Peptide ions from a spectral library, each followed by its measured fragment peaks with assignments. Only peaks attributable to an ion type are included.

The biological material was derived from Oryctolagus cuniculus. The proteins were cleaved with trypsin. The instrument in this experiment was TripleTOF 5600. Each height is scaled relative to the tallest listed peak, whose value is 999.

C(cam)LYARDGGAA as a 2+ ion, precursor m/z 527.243
112.085 19 R-NH3 immonium
133.044 109 a1
136.076 68 Y immonium
230.075 20 int DGG
235.107 36 int YA
246.128 876 a2
256.110 20 b2-H2O
272.136 55 int RD
274.122 124 b2
343.172 64 int ARD
437.187 49 b3
518.244 21 parent-H2O 2+
529.233 50 y6-NH3
546.260 85 y6
600.278 22 y7-NH3
617.301 262 y7
647.307 24 b5-NH3
664.316 22 b5
762.330 25 b6-NH3
779.357 63 b6
780.365 999 y8
836.359 19 b7
876.370 51 b8-NH3
893.442 108 y9
Reliability: firm